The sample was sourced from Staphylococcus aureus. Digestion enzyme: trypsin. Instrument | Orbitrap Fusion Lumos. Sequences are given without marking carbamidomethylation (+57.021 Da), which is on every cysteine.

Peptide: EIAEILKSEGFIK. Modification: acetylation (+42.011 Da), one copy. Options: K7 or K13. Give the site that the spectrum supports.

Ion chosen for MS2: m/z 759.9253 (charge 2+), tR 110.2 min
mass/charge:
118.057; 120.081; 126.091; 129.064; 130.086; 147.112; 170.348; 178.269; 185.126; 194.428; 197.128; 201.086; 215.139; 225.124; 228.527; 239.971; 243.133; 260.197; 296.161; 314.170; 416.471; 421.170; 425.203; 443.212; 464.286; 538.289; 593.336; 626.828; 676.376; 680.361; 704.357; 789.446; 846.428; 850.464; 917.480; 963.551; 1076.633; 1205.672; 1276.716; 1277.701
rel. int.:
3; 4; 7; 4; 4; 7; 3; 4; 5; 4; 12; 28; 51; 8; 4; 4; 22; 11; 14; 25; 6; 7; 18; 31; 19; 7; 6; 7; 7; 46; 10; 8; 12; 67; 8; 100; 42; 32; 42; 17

EIAEILK[Acetyl]SEGFIK, with K7 as the site. With the modification on K7 there is a fit to y2 at 260.197, y4 at 464.286 and y6 at 680.361; with it on K13 there is not.

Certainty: highly likely, 90%
Ions assigned:
mz,ion
120.081,immonium F
126.091,immonium K(ac)-NH3
130.086,y1-NH3
147.112,y1
185.126,int(IA)
201.086,int(AE)
215.139,a2
225.124,b2-H2O
243.133,b2
260.197,y2
296.161,b3-H2O
314.170,b3
421.170,int(SEGF)
425.203,b4-H2O
443.212,b4
464.286,y4
538.289,b5-H2O
680.361,y6
850.464,y7
963.551,y8
1076.633,y9
1205.672,y10
1276.716,y11